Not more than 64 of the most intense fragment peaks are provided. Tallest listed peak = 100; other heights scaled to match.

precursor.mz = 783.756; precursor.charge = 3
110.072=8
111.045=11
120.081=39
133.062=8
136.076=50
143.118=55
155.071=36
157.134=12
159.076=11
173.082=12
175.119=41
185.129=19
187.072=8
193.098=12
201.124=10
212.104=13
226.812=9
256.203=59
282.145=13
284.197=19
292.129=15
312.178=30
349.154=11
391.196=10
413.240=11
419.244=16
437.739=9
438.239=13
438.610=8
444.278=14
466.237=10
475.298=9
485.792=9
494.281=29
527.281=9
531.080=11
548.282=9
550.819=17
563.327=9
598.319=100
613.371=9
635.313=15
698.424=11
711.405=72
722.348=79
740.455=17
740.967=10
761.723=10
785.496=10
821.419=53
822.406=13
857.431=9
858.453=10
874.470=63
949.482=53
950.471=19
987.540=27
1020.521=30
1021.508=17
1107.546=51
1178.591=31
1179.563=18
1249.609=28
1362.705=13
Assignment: [Carbamidomethyl]-LLENAIYILAASAQVSSEMLR
Confidence: uncertain
Marked peaks: 136.076 -> Imm-Y, 143.118 -> a1+, 157.134 -> internal AI-CO, 159.076 -> internal AS, 175.119 -> y1+, 185.129 -> internal AI, 256.203 -> a2+, 284.197 -> b2+, 413.240 -> b3+, 419.244 -> y3+, 466.237 -> y8-H2O++, 527.281 -> b4+, 548.282 -> y4+, 598.319 -> b5+, 635.313 -> y5+, 711.405 -> b6+, 722.348 -> y6+, 821.419 -> y7+, 857.431 -> b7-NH3+, 874.470 -> b7+, 949.482 -> y8+, 987.540 -> b8+, 1020.521 -> y9+, 1107.546 -> y10+, 1178.591 -> y11+, 1249.609 -> y12+, 1362.705 -> y13+

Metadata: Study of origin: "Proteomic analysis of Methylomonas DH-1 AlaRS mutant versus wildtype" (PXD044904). The sample was obtained from Methylomonas sp. Sample conditions: strain: DH-1; material: cells; medium: nitrate mineral salts medium with 20% methane. The proteins underwent trypsin digestion. The measurements used Q Exactive Plus as the mass spectrometer and HCD for fragmentation.